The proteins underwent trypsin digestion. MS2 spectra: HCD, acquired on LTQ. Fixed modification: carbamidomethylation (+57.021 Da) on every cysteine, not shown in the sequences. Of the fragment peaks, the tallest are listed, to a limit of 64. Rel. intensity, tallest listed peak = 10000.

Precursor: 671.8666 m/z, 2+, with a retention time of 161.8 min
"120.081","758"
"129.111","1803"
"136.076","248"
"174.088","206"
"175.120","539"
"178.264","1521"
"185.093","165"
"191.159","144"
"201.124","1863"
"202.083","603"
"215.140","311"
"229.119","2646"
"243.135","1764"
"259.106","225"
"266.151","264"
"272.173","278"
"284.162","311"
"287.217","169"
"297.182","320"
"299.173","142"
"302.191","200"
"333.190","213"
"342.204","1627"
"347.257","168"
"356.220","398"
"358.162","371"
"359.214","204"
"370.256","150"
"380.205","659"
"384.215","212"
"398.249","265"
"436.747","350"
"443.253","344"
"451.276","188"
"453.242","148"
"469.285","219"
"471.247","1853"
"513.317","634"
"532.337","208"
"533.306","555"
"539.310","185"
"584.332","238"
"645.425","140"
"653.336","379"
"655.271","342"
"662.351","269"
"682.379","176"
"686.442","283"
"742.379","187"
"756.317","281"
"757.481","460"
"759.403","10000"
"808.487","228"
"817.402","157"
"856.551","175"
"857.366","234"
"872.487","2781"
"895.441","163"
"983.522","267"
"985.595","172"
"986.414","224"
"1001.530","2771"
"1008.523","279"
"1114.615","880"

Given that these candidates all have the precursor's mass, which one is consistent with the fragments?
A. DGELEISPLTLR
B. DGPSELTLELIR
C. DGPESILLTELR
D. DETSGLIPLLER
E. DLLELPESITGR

Answer: E
Matched b and y ions per candidate: 1 for A, 1 for B, 1 for C, 1 for D and 14 for E.

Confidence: firm
Assigned peaks: 759.403: y(7) | 872.487: y(8) | 1001.530: y(9) | 229.119: b(2) | 201.124: a(2) | 471.247: b(4) | 243.135: int(LE) | 342.204: b(3) | 1114.615: y(10) | 380.205: y(7)²⁺ | 533.306: y(5) | 175.120: y(1) | 356.220: int(LLE) | 436.747: y(8)²⁺ | 443.253: a(4) | 215.140: int(IT) | 662.351: y(6) | 983.522: y(9)-H2O | 584.332: b(5) | 333.190: y(3) | 742.379: y(7)-NH3 | 453.242: b(4)-H2O